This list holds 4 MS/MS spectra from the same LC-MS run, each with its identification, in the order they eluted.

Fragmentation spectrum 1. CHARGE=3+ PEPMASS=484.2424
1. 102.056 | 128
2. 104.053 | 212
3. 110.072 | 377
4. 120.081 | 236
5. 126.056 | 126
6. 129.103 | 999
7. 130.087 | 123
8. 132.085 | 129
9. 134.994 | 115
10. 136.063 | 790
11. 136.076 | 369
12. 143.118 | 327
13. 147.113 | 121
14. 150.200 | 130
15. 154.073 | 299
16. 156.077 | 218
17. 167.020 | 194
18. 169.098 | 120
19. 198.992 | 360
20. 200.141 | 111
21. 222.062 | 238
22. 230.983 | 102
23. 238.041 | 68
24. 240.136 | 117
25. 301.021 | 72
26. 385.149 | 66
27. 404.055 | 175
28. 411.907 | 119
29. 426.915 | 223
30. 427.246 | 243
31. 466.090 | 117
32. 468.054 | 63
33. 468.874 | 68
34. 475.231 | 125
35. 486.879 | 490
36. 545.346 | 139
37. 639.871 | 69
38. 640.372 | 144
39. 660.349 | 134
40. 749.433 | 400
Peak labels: 147.113: y1 +K, 545.346: y5, 749.433: y7 +GF, 660.349: y12^2, 129.103: y1-H2O, 130.087: y1-NH3, 104.053: imm. M, 120.081: imm. F
Proposed peptides:
  MDNNQVGFAQAKK (confidence 90%)
Calculated monoisotopic mass: 1449.7034 Da
Bonds covered: 4 of 12
Taxon: Diaphorina citri

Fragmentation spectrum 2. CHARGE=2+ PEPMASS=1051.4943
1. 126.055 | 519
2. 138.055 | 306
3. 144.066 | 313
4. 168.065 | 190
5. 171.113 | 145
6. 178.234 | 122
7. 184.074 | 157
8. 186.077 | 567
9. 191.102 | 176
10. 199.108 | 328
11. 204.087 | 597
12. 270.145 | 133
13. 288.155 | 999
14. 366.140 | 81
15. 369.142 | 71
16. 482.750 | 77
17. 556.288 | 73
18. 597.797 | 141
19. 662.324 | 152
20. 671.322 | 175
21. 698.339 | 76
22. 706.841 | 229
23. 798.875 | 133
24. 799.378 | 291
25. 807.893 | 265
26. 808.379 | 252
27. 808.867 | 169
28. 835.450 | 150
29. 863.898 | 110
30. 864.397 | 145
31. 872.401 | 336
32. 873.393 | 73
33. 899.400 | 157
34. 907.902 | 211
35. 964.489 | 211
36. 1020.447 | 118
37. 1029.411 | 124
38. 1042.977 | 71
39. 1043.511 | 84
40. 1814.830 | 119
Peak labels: 191.102: y2 +TA, 288.155: y3 +P, 835.450: b7, 964.489: b8 +E, 556.288: b9^2 +F, 671.322: b11^2 +TE, 706.841: b12^2 +A, 807.893: b14^2 +SD, 872.401: b15^2 +E, 1814.830: b16 +A, 907.902: b16^2, 270.145: y3-H2O, 597.797: b10-H2O^2, 662.324: b11-H2O^2, 698.339: b12-NH3^2, 798.875: b14-H2O^2, 799.378: b14-NH3^2, 863.898: b15-NH3^2, 899.400: b16-NH3^2, 1042.977: precursor-NH3^2, 171.113: int(PT-CO), 199.108: int(PT), 864.397: b15-NH3^2 iso1
Proposed peptides:
  QIVRNSHEFTEASDEAPTA (confidence 99%)
Calculated monoisotopic mass: 2100.9712 Da
Bonds covered: 9 of 18
Taxon: Diaphorina citri

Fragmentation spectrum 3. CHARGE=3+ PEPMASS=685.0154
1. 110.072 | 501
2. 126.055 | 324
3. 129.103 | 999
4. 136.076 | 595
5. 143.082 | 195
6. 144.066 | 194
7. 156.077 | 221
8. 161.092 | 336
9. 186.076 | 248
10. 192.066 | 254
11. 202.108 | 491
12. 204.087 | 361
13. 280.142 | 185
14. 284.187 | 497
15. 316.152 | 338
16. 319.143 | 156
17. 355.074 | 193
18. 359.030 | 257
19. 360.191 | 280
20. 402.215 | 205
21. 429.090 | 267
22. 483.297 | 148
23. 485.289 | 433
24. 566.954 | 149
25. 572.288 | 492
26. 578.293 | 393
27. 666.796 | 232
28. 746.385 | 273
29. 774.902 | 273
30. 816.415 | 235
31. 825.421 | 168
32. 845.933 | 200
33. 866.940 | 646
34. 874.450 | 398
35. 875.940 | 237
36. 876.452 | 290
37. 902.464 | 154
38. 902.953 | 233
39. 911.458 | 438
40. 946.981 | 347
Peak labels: 161.092: y2 +AA, 746.385: b13^2, 774.902: b14^2 +G, 825.421: b15^2 +T, 875.940: b16^2 +T, 911.458: b17^2 +A, 946.981: b18^2 +A, 143.082: y2-H2O, 816.415: b15-H2O^2, 866.940: b16-H2O^2, 902.464: b17-H2O^2, 902.953: b17-NH3^2, 110.072: imm. H
Proposed peptides:
  DAVHKARLDLDEQGTTAAAA (confidence 90%)
Calculated monoisotopic mass: 2052.0236 Da
Bonds covered: 6 of 19
Taxon: Diaphorina citri

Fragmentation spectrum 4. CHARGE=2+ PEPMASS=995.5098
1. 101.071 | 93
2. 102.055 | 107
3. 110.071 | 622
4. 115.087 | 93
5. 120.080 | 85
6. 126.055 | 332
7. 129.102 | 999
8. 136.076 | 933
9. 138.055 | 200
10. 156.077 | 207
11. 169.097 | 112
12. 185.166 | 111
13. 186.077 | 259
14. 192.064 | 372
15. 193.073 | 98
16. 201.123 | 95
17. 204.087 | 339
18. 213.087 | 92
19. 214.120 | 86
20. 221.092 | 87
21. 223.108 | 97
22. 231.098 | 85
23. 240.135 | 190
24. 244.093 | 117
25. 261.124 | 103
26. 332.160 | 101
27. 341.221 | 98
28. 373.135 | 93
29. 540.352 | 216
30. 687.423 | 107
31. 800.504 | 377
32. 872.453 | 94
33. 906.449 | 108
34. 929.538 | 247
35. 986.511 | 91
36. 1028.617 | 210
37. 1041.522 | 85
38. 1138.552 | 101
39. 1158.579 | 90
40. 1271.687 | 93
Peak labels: 341.221: b3 +VIQ, 540.352: b5 +KA, 687.423: b6 +F, 800.504: b7 +I, 929.538: b8 +E, 1028.617: b9 +V, 1271.687: b11 +NE, 214.120: y3-H2O, 906.449: b17-H2O^2, 185.166: a2, 986.511: precursor-H2O^2, 373.135: int(NEE), 101.071: imm. Q, 102.055: imm. E, 120.080: imm. F
Proposed peptides:
  VIQKAFIEVNEEGTEAAAA (confidence 90%)
Calculated monoisotopic mass: 1989.0055 Da
Bonds covered: 7 of 18
Taxon: Diaphorina citri

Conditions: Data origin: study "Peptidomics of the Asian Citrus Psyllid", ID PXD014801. Sample: Diaphorina citri. Peptides extracted with phenol, chloroform/methanol or TCA/acetone methods, separated by centrifugal ultrafiltration, desalted, and analysed by high-resolution LC-MS/MS on an Orbitrap Fusion Lumos. The workflow contained no protease digestion step. Measured on Orbitrap Fusion Lumos.